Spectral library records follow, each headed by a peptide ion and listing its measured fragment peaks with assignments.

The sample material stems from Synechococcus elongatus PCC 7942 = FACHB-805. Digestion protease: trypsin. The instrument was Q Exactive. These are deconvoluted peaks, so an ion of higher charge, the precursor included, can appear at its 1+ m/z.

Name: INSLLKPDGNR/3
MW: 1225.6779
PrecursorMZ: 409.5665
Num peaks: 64
110.072 11
112.087 11 immonium R-NH3
116.071 5
120.081 11
123.080 8
127.086 8
129.066 5
129.102 77
130.086 7
136.076 32
141.102 8
143.118 7
144.080 5
147.113 12
152.107 8
157.134 48
158.092 7 y1-NH3
173.128 28
175.119 39 y1
183.113 25
183.149 5
185.129 10
185.165 6
191.066 5
197.129 5
199.181 7
201.124 27
202.082 14
210.026 5
211.108 6 b2-NH3
215.139 6
226.029 6
228.134 9 b2
229.001 5
229.118 10
232.141 6
235.143 9
239.905 12
242.187 12
260.197 7
282.987 5
288.203 10
297.155 7 b3-H2O
298.138 5 b3-NH3
300.997 5
315.166 19 b3
333.892 19
346.184 41 y3
373.134 6
388.255 5
401.204 5
416.260 7
458.236 6
517.311 5
541.236 5 y5-NH3
557.304 19 y10 2+
558.263 100 y5
588.350 27
632.326 31
645.336 10
686.358 21 y6
703.372 22
720.369 32
799.442 20 y7
Confidence in the match: secure

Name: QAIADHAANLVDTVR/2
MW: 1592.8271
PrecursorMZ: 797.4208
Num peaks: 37
110.072 81 immonium H
110.077 7
116.529 5
126.325 6
130.064 10
136.076 32
154.097 17
158.092 8 y1-NH3
159.093 7
164.419 6
172.108 33 a2
175.119 59 y1
182.092 29 b2-H2O
183.076 13 b2-NH3
188.021 7
200.103 63 b2
201.124 11 TV internal
205.916 8
209.103 9 HA internal
210.026 31
274.187 17 y2
295.178 11 b3-H2O
296.161 16 b3-NH3
313.188 17 b3
355.351 10
375.236 80 y3
398.015 10
481.243 28 b5-H2O
560.278 12
589.326 11 y5
619.285 15 b6-NH3
816.471 12 y7
887.496 64 y8
958.533 100 y9
1095.589 22 y10
1097.596 21
1210.625 20 y11
Confidence in the match: secure

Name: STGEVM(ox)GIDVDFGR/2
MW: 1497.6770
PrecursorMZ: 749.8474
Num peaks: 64
110.072 25
112.087 6 immonium R-NH3
115.087 6
116.071 11
120.081 13 immonium F
129.102 7
136.076 16
143.082 8
157.109 7 y1-H2O
158.093 11 y1-NH3
159.076 8
161.092 12 a2
164.118 6
166.086 8
171.076 11 b2-H2O
173.128 8
175.119 39 y1
183.113 7
187.071 22
189.087 16 b2
195.088 7
201.123 10
214.119 15
228.098 21 b3-H2O
232.141 10 y2
246.108 6 b3
247.112 8
262.151 100
286.140 14 GEV internal
288.119 7 TGE internal
288.203 22
296.135 11
347.156 8 a4
357.141 15 b4-H2O
375.151 32 b4
379.209 47 y3
395.205 7
468.256 26
494.234 20 y4
496.251 37
544.240 8
565.309 7
567.323 10
593.303 26 y5
595.320 23
603.344 6
694.383 7
708.330 41 y6
732.388 10
765.428 9
803.425 30
821.411 11 y7
878.438 83 y8
902.495 77
918.477 9
950.435 12
961.473 38 y9-CH4SO
1001.567 44
1025.473 39 y9
1060.539 13 y10-CH4SO
1124.540 15 y10
1160.599 7
1187.439 13
1497.804 9
Confidence in the match: secure

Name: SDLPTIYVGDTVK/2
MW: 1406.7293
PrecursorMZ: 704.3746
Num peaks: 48
110.072 13
116.071 12
120.081 27
129.094 5
129.103 71 y1-H2O
130.065 20
130.086 28 y1-NH3
131.082 8
133.076 13
136.076 48 immonium Y
145.334 7
147.113 44 y1
147.261 7
154.954 8
157.060 12
159.092 46
171.113 37 PT-CO internal
173.128 17 TV-CO internal
174.510 9
175.072 19 a2
175.119 34
178.888 10
181.097 57 PT-H2O internal
187.146 10
199.091 6
199.108 70 PT internal
201.125 12 TV internal
202.348 9
203.067 50 b2
230.115 12
235.144 10
246.181 19 y2
294.183 43 LPT-H2O internal
305.885 12
312.192 36 LPT internal
316.150 14 b3
347.231 12 y3
475.260 24
519.276 56 y5
574.324 15 PTIYV internal
609.330 14 b6-H2O
618.347 39 y6
685.492 14
781.408 100 y7
894.497 67 y8
896.206 15
995.545 56 y9
1092.590 84 y10
Confidence in the match: secure